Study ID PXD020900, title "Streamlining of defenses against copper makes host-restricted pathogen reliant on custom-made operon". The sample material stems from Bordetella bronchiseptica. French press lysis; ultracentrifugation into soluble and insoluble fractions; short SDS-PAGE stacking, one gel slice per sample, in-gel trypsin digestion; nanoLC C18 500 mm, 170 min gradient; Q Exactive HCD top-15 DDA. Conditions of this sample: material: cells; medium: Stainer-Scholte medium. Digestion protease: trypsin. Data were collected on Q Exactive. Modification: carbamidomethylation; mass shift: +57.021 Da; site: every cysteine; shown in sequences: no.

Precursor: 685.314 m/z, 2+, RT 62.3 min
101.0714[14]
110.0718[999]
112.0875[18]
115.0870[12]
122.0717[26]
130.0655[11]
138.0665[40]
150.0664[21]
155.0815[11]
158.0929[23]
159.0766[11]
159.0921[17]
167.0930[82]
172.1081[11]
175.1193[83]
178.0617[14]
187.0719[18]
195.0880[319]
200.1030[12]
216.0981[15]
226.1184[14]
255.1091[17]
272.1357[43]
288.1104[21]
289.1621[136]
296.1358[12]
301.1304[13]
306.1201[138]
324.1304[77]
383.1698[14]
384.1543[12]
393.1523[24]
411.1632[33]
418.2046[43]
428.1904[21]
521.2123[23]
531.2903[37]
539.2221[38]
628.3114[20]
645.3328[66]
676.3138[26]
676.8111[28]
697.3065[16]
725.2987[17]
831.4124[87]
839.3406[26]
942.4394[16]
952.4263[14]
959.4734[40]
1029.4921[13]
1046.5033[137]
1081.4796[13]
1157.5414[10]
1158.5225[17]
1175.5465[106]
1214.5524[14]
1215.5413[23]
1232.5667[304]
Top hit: HGESQWNLENR, near certain
Calculated mass: 1368.6171 Da
Cleavages seen: 10 of 10
Protein: 2,3-bisphosphoglycerate-dependent phosphoglycerate mutase (gpmA, Q7WQN2)
Species: Bordetella bronchiseptica
Precursor neutral mass: 1368.613 Da
Order taken from the database: none
Matched peaks: imm H 110.0718, b2 195.0880, y10 1232.5667, b3-18 306.1201, y8 1046.5033, y2 289.1621, y9 1175.5465, y6 831.4124, y1 175.1193, a2 167.0930, b3 324.1304, y5 645.3328, y2-17 272.1357, y3 418.2046, y7 959.4734, b5 539.2221, y4 531.2903, b4 411.1632, precursor-18(2+) isotope 676.8111, b7 839.3406, precursor-18(2+) 676.3138, b4-18 393.1523, b5-18 521.2123, y10-17 1215.5413, y1-17 158.0929, y5-17 628.3114, imm R-17 112.0875, int GE 187.0719, y9-17 1158.5225, imm W 159.0921, b6 725.2987, a6 697.3065, y7-17 942.4394, int SQ 216.0981, y10-18 1214.5524, b8 952.4263, imm Q 101.0714, a4 383.1698, int WN 301.1304, b9 1081.4796, a3 296.1358, int GE-28 159.0766, y9-18 1157.5414